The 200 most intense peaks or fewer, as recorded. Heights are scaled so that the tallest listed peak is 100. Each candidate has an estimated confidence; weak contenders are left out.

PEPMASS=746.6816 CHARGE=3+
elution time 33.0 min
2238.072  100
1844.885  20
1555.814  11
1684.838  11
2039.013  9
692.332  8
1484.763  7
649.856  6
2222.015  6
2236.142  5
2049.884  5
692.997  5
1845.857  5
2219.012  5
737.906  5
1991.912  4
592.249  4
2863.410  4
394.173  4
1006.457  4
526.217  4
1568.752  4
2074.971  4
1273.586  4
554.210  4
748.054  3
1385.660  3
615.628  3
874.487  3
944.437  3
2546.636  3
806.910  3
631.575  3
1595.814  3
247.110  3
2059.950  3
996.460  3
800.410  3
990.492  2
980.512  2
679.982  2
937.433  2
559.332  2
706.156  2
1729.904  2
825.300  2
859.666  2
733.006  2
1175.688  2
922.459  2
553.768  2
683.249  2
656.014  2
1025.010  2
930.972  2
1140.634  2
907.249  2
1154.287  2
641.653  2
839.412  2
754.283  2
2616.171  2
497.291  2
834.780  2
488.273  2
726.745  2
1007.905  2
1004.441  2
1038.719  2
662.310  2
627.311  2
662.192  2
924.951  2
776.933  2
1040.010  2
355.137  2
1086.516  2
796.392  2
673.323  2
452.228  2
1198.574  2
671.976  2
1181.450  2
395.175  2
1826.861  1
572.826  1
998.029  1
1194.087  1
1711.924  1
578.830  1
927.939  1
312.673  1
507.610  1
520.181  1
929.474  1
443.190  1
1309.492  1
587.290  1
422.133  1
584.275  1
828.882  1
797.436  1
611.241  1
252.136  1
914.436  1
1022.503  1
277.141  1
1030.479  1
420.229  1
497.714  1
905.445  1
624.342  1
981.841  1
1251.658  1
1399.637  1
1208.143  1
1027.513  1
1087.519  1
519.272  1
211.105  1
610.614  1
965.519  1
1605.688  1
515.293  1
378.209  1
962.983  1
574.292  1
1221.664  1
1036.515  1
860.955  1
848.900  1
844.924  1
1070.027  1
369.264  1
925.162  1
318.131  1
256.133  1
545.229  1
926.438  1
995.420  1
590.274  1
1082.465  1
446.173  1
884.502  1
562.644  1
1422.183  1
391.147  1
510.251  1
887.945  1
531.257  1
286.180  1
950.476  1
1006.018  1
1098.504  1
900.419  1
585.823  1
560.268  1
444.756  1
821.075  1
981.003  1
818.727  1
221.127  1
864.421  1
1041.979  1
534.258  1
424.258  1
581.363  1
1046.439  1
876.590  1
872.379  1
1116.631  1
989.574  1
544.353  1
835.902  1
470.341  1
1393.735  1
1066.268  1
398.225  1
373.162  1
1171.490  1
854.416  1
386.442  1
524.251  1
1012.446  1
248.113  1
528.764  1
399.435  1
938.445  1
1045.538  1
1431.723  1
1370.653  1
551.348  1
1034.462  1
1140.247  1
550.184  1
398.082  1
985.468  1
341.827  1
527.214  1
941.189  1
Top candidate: [+26.0157]-YGFC[+57.0215]EAADQFHVLDEVRR
ID confidence: weak, 40%
Alternatives: something unlisted - weak, 60%
Precursor neutral mass: 2237.023 Da
What each peak is:
247.110,b2
248.113,b2 iso1
394.173,b3
395.175,b3 iso1
497.291,int FHVL
554.210,b4
559.332,y4
585.823,y9(2+)
615.628,y15(3+)
649.856,y10(2+)
683.249,b5
754.283,b6
914.436,y15-NH3(2+)
996.460,y16(2+)
1484.763,y12
1555.814,y13
1684.838,y14
1826.861,y15-H2O
1844.885,y15
1991.912,y16

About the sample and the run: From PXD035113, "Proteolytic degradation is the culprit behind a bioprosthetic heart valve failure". This one is from Homo sapiens. Cleavage enzyme: trypsin. Measured on maXis.